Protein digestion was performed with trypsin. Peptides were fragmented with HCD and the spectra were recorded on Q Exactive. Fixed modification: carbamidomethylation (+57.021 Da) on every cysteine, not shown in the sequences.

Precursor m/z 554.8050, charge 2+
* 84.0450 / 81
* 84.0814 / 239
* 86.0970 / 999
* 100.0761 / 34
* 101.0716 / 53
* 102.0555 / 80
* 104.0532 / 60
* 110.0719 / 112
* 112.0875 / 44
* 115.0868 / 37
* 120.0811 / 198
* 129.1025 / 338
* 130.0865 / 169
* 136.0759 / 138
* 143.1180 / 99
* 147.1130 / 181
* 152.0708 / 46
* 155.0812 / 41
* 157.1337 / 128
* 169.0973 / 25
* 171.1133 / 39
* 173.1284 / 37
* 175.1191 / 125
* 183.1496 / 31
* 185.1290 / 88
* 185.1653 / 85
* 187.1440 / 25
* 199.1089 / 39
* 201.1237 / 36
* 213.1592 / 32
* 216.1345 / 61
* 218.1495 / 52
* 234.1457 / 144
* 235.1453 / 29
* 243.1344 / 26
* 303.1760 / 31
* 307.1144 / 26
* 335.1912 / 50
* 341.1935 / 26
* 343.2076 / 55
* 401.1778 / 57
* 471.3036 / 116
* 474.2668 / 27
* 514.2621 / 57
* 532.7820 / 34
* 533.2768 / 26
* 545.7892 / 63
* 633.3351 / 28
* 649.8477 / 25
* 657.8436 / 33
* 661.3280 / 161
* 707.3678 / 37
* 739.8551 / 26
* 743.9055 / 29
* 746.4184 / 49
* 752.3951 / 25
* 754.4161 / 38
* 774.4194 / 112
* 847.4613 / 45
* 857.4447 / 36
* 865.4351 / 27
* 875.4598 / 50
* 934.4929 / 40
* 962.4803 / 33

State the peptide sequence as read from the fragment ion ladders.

The precursor m/z of 554.8050 at charge 2+ translates to a neutral mass of 1107.595 Da.

In the y series, reading runs from the C-terminus and begins at water plus a proton (19.018):
y1 147.1130: +128.0952 = K
y2 234.1457: +87.0327 = S
y3 335.1912: +101.0455 = T
From the last y ion up to MH+: 773.41 = an unread stretch

b series, reading in from the N-terminus, initial value a proton (1.007):
b 401.1778: +400.1705 = an unread stretch
b 514.2621: +113.0843 = L/I
b 661.3280: +147.0659 = F
b 774.4194: +113.0914 = L/I
b 875.4598: +101.0404 = T
b 962.4803: +87.0205 = S
Spacing between the final b ion and MH+ minus water: 128.11 = K

These steps get as far as <gap 400.1705>LFLTSK, leaving the gaps open. L stands for leucine or isoleucine, which have the same mass.

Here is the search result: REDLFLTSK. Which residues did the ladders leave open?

RED weighs 400.171, for the gap of 400.1705.
Peptide mass: 1107.592 Da (calculated).

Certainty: almost certain
Fragment annotation: 84.0450 Imm-E-H2O | 84.0814 Imm-K-NH3 | 86.0970 Imm-L/I | 102.0555 Imm-E | 112.0875 Imm-R-NH3 | 120.0811 Imm-F | 129.1025 y1-H2O | 130.0865 y1-NH3 | 147.1130 y1 | 216.1345 y2-H2O | 234.1457 y2 | 335.1912 y3 | 401.1778 b3 | 514.2621 b4 | 545.7892 p-H2O++ | 633.3351 a5 | 661.3280 b5 | 746.4184 a6 | 774.4194 b6 | 847.4613 a7 | 857.4447 b7-H2O | 875.4598 b7 | 934.4929 y8-H2O | 962.4803 b8